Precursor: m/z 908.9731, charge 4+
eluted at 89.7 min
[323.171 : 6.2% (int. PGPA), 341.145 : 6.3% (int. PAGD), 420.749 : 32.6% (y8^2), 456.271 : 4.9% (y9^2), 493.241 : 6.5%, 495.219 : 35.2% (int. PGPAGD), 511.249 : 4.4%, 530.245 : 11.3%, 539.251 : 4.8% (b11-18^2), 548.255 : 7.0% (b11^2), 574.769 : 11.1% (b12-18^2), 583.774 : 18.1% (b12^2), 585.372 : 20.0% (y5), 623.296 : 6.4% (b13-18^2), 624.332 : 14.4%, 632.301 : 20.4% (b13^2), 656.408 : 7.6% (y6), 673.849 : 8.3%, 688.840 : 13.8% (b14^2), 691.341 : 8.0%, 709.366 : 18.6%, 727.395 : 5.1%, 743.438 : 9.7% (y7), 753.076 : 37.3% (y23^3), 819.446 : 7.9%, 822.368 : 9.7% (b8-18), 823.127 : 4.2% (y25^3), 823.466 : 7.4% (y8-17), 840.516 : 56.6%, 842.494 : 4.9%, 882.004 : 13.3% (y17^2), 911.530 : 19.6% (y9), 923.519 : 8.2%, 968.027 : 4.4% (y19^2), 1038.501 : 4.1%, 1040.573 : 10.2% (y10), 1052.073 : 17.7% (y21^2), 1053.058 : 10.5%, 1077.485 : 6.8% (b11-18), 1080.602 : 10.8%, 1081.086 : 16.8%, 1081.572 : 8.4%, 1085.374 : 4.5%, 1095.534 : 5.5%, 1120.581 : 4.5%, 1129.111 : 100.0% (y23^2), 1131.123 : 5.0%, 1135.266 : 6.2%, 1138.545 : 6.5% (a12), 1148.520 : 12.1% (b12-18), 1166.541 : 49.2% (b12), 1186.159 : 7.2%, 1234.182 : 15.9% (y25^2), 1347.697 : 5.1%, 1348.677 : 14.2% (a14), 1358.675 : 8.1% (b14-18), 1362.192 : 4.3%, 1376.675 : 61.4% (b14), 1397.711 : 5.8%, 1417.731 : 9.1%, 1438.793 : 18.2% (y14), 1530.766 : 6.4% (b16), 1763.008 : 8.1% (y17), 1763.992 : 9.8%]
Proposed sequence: ETSGRPPDPTGAPLPGPAGDPVKPTSLEAPSAPLLSR - 0.90
Error: -5.9 ppm
Bond coverage: 14 of 36
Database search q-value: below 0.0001
Order not shown by the fragments: E1-G11, P15-G16, P17-A18, G19-D20, P21-K23, P24-L27, P33-R37

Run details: Biological source: Cricetulus griseus. Peptides were produced with trypsin as the protease. Instrument used: Orbitrap Eclipse. Fragmentation used: HCD.